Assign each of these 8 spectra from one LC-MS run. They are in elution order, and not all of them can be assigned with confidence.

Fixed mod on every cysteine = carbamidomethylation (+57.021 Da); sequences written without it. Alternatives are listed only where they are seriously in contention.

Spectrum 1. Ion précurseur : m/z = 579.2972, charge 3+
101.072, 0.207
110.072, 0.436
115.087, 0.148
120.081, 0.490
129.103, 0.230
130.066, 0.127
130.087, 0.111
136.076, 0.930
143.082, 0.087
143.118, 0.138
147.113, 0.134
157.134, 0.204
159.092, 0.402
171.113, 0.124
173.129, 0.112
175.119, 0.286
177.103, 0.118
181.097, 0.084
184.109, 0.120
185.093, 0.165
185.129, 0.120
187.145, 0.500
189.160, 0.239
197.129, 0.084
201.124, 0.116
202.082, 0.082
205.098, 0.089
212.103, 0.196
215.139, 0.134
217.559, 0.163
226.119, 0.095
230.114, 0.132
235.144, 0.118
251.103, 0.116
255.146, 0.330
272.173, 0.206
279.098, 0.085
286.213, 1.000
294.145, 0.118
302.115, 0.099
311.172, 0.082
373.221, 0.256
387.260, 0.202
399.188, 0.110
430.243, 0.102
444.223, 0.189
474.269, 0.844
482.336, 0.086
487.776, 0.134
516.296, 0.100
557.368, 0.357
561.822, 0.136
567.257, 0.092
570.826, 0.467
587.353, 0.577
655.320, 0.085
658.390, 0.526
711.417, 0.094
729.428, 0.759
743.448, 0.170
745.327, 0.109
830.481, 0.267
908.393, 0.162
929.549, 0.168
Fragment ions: {"y1 +R": 175.119, "y2 +P": 272.173, "y3 +T": 373.221, "y4 +T": 474.269, "y5 +L": 587.353, "y6 +A": 658.390, "y7 +A": 729.428, "b2 +SN": 202.082, "b3 +K[+114.0429]": 444.223, "b5 +WD": 745.327, "b6 +Y": 908.393, "y2-NH3": 255.146, "y7-H2O": 711.417, "Y immonium": 136.076, "W immonium": 159.092}
Possible identities: {"SNK[+114.0429]WDYVAALTTPR": "confident"}
Formula: C77H118N22O24; Monoisotopic mass: 1734.8689 Da

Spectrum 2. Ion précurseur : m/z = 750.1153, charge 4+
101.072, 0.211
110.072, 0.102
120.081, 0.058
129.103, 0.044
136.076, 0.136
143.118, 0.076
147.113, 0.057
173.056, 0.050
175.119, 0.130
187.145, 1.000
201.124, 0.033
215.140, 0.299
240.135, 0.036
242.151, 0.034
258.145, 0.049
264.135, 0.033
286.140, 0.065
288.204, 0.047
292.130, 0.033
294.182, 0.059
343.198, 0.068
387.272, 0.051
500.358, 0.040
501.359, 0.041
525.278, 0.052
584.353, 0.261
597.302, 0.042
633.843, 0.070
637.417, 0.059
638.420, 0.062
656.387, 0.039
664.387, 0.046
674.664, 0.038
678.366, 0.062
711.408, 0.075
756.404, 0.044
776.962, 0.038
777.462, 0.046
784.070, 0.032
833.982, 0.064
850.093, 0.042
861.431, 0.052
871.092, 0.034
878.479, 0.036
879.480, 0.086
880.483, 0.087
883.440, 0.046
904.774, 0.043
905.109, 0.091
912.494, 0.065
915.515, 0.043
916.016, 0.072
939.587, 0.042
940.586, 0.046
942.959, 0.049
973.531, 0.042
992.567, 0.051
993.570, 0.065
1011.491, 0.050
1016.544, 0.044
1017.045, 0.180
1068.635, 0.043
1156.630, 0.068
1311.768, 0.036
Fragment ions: {"y1 +R": 175.119, "y6": 584.353, "y8 +GD": 756.404, "y10 +GV": 912.494, "y11 2+ +H": 525.278, "y17 2+": 861.431, "y18 2+ +Y": 942.959, "y19 2+ +H": 1011.491, "y19 3+": 674.664, "y24 3+": 871.092, "y25 3+ +T": 904.774, "b2 +DG": 173.056, "b3 +L": 286.140, "a3": 258.145, "int(PAA)": 240.135, "int(AAV)": 242.151, "H immonium": 110.072, "Y immonium": 136.076, "y25 3+ 13C": 905.109}
Possible identities: {"DGLTDM[+15.9949]TLLHYACK[+114.0429]AGAHGVGDPAAAVR": "probable"}
Formula: C126H201N39O42S2; Monoisotopic mass: 2996.4233 Da

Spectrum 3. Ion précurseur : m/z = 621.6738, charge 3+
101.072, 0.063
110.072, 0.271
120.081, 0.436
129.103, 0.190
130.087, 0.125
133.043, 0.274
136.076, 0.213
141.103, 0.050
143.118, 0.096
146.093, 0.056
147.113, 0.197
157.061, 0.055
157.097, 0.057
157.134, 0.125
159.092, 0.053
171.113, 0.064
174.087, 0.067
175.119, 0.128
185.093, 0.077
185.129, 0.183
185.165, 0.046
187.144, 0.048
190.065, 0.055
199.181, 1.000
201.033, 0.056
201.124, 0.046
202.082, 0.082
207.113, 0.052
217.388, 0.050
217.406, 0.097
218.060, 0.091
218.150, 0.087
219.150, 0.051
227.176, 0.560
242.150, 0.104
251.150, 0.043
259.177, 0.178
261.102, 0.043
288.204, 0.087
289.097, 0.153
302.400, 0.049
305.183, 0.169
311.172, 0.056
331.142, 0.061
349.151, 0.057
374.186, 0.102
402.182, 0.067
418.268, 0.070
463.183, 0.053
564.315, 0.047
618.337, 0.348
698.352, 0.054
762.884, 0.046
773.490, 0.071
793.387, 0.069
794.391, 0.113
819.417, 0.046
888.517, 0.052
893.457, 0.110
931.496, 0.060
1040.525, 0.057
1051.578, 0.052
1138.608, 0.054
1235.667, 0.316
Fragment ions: {"y1 +K": 147.113, "y2 +A": 218.150, "y3 +S": 305.183, "y4 +L": 418.268, "y6 +K[+114.0429]L": 773.490, "y7 +D": 888.517, "y8 +Y": 1051.578, "y9 +S": 1138.608, "y10 +P": 1235.667, "y10 2+": 618.337, "y11 2+ +C": 698.352, "b2 +IL": 227.176, "y1-H2O": 129.103, "y1-NH3": 130.087, "y2-NH3": 201.124, "a2": 199.181, "int(PS-CO)": 157.097, "int(LA-CO)": 157.134, "int(PS)": 185.093, "int(LA)": 185.129, "int(GC-CO)": 190.065, "int(GC)": 218.060, "int(LAG)": 242.150, "int(AGC)": 289.097, "int(LAGC)": 402.182, "int(PSYD)": 463.183, "C(cam) immonium": 133.043, "Y immonium": 136.076}
Possible identities: {"ILLAGCPSYDK[+114.0429]LLSAK": "confident"}
Formula: C83H139N21O25S; Monoisotopic mass: 1861.9972 Da

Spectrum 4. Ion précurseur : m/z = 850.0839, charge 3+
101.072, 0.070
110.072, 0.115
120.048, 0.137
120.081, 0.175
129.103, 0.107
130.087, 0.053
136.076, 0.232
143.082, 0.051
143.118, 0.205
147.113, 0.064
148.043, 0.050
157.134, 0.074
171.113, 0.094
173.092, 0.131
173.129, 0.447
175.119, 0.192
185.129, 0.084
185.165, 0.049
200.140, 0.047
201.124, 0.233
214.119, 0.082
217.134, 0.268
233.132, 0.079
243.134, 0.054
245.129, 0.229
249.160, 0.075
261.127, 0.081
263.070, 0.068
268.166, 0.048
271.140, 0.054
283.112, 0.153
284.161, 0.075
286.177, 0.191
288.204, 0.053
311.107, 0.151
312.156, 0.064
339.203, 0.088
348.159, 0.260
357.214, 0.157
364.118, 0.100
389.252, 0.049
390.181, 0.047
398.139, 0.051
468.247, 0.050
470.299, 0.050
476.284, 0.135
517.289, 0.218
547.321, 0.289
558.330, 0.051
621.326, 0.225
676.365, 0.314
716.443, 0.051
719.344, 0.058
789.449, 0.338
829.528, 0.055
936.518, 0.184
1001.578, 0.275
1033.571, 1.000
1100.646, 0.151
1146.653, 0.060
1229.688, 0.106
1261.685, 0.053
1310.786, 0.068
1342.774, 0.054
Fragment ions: {"y1 +R": 175.119, "y2 +L": 288.204, "y3 +T": 389.252, "y4 +S": 476.284, "y5 +A": 547.321, "y6 +E": 676.365, "y7 +L": 789.449, "y8 +F": 936.518, "y9 +P": 1033.571, "y9 2+": 517.289, "y10 +L": 1146.653, "y11 +D": 1261.685, "b2 +SL": 201.124, "b3 +M[+15.9949]": 348.159, "b3-CH4SO": 284.161, "a2": 173.129, "int(PF-CO)": 217.134, "int(LM[+15.9949]-CO)": 233.132, "int(LE)": 243.134, "int(PF)": 245.129, "int(LM[+15.9949])": 261.127, "int(M[+15.9949]D)": 263.070, "int(M[+15.9949]Y-CO)": 283.112, "int(M[+15.9949]Y)": 311.107, "int(TM[+15.9949]D)": 364.118, "int(M[+15.9949]YS)": 398.139, "Q immonium": 101.072, "F immonium": 120.081, "Y immonium": 136.076}
Possible identities: {"SLM[+15.9949]YSAQK[+114.0429]TM[+15.9949]DLPFLEASTLR": "confident"}
Formula: C110H178N28O37S2; Monoisotopic mass: 2547.2349 Da

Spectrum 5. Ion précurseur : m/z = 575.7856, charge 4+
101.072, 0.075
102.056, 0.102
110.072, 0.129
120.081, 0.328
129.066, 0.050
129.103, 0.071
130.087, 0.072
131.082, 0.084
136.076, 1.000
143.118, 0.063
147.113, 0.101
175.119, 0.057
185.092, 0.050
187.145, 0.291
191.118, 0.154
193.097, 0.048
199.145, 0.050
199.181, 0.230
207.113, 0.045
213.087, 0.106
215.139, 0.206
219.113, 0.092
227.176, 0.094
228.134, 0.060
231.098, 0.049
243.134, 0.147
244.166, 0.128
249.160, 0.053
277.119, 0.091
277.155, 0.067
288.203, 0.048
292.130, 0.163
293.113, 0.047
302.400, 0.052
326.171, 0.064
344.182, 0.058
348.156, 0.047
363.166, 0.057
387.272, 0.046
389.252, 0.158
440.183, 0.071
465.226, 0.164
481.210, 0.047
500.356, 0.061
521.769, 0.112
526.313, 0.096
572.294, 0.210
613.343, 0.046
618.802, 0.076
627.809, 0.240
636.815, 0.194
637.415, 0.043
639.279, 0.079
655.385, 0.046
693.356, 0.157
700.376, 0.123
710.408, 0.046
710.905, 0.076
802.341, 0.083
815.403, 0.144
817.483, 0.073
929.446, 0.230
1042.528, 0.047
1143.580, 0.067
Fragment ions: {"y1 +K": 147.113, "y2 +K[+114.0429]": 389.252, "y3 +H": 526.313, "y4 +S": 613.343, "y5 +S": 700.376, "y6 +D": 815.403, "y7 +N": 929.446, "y7 2+": 465.226, "y8 +L": 1042.528, "y8 2+": 521.769, "y9 +T": 1143.580, "y9 2+": 572.294, "y10 2+ +E": 636.815, "y11 2+ +I": 693.356, "b2 +AG": 129.066, "b3 +Y": 292.130, "b4 +A": 363.166, "b6 +FE": 639.279, "b7 +Y": 802.341, "y1-H2O": 129.103, "y1-NH3": 130.087, "y10-H2O 2+": 627.809, "a2": 101.072, "int(TL-CO)": 187.145, "int(AF-CO)": 191.118, "int(LI-CO)": 199.181, "int(ET-H2O)": 213.087, "int(TL)": 215.139, "int(AF)": 219.113, "int(LI)": 227.176, "int(LN)": 228.134, "int(ET)": 231.098, "int(IE)": 243.134, "int(YL-CO)": 249.160, "int(FE)": 277.119, "int(YL)": 277.155, "int(EY)": 293.113, "int(IET-H2O)": 326.171, "int(IET)": 344.182, "int(AFE)": 348.156, "int(FEY)": 440.183, "E immonium": 102.056, "H immonium": 110.072, "F immonium": 120.081, "Y immonium": 136.076}
Possible identities: {"AGYAFEYLIETLNDSSHK[+114.0429]K": "confident"}
Formula: C103H154N26O34; Monoisotopic mass: 2299.1121 Da

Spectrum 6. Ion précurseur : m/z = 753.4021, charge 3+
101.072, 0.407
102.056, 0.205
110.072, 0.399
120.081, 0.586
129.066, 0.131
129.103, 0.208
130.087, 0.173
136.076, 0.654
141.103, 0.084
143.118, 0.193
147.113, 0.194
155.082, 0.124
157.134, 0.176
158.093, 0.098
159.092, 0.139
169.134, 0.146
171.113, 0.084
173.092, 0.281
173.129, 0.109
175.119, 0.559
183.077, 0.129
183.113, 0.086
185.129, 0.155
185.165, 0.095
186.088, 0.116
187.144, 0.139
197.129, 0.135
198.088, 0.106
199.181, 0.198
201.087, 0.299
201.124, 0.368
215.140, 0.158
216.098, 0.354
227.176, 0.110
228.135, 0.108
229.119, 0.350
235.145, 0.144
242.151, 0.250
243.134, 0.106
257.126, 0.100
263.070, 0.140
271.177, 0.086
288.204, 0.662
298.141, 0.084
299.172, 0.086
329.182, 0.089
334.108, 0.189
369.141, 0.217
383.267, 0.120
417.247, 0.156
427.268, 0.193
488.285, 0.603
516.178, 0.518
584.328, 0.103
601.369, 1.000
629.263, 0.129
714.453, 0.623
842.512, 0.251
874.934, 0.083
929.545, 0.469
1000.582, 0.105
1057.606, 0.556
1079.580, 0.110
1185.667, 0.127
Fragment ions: {"y1 +R": 175.119, "y2 +I": 288.204, "y3 +E": 417.247, "y4 +A": 488.285, "y5 +I": 601.369, "y6 +I": 714.453, "y7 +Q": 842.512, "y8 +S": 929.545, "y9 +A": 1000.582, "y10 +G": 1057.606, "y11 +Q": 1185.667, "b2 +EA": 201.087, "y1-NH3": 158.093, "y2-NH3": 271.177, "y11-H2O 2+": 584.328, "b2-H2O": 183.077, "b4-H2O": 369.141, "b5-H2O": 516.178, "b6-H2O": 629.263, "a1": 102.056, "a2": 173.092, "int(GA)": 129.066, "int(AL-CO)": 157.134, "int(AL)": 185.129, "int(QG)": 186.088, "int(SQ-H2O)": 198.088, "int(II-CO)": 199.181, "int(EI-CO)": 215.140, "int(SQ)": 216.098, "int(II)": 227.176, "int(LQ)": 242.151, "int(EI)": 243.134, "int(QGA)": 257.126, "int(DM[+15.9949])": 263.070, "int(LQG)": 299.172, "int(SQI)": 329.182, "int(ADM[+15.9949])": 334.108, "int(LK[+114.0429]A)": 427.268, "Q immonium": 101.072}
Possible identities: {"EAADM[+15.9949]LK[+114.0429]ALQGASQIIAEIR": "confident"}
Formula: C95H164N28O33S; Monoisotopic mass: 2257.1736 Da

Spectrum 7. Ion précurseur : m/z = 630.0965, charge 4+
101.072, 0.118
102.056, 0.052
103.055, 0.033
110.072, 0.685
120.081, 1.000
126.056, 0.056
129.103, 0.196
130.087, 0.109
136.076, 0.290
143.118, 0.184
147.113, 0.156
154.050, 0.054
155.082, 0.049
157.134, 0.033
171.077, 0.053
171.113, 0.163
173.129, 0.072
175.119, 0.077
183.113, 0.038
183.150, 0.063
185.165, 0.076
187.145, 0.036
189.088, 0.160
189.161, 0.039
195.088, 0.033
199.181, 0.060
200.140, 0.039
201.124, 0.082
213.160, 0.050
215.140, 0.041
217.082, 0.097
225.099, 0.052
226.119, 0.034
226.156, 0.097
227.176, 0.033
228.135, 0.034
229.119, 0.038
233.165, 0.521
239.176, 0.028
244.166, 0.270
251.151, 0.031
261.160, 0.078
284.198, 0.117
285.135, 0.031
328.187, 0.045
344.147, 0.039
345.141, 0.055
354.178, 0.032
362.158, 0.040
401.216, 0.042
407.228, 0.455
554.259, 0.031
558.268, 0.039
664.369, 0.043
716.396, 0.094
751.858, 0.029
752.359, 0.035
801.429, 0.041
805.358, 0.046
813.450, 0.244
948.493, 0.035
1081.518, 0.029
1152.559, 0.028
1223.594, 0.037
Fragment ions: {"y1 +K": 147.113, "y7": 716.396, "y8 +P": 813.450, "y8 2+": 407.228, "b2 +AV": 171.113, "b3 +L": 284.198, "y1-H2O": 129.103, "y1-NH3": 130.087, "a2": 143.118, "int(PGA)": 226.119, "int(LVD)": 328.187, "int(PGAQ)": 354.178, "int(PGAQEA)": 554.259, "Q immonium": 101.072, "E immonium": 102.056, "H immonium": 110.072}
Possible identities: {"AVLVDLSGTLHIEDAAVPGAQEALK": "possible"}

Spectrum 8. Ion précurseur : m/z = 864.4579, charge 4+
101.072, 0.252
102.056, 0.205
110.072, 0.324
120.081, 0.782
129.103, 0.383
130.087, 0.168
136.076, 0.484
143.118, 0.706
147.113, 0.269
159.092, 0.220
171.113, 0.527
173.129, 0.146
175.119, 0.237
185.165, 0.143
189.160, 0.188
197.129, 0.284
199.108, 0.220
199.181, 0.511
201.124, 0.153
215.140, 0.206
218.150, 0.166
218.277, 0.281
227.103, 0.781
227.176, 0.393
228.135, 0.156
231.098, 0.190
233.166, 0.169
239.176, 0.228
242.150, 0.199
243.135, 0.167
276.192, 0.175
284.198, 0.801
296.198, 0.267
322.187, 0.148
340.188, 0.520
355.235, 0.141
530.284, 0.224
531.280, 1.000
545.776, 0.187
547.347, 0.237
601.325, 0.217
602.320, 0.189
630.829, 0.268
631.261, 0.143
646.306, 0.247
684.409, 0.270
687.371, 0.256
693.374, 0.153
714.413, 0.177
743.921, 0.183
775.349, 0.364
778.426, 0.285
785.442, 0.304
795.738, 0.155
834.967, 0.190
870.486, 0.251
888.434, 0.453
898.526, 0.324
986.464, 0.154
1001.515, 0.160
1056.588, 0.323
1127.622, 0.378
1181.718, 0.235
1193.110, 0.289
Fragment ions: {"y1 +K": 147.113, "y2 +A": 218.150, "y5 +PSE": 531.280, "y6 +D": 646.306, "y7 +E": 775.349, "y8 +L": 888.434, "y9 +I": 1001.515, "b2 +LI": 227.176, "b3 +Q": 355.235, "b8": 986.464, "y1-H2O": 129.103, "y1-NH3": 130.087, "y2-NH3": 201.124, "a2": 199.181, "int(EIP)": 340.188, "Q immonium": 101.072, "E immonium": 102.056, "F immonium": 120.081}
Possible identities: {"LIQCENEVGK[+114.0429]LLFITEIPELILEDPSEAK": "probable"}
Formula: C154H252N36O51S; Monoisotopic mass: 3453.7953 Da

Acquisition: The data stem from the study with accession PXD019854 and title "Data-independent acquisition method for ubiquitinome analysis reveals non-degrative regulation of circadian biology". Material from Homo sapiens was analysed. Lysis in SDC buffer, reduction/alkylation, trypsin/LysC digestion; basic reversed-phase fractionation into 96 fractions concatenated into pools; K-ε-GG antibody diGly enrichment; nanoLC (50 cm C18) on Q Exactive HF-X, DDA Top12 HCD for library. The peptides result from digestion with trypsin. Ion dissociation was performed by HCD.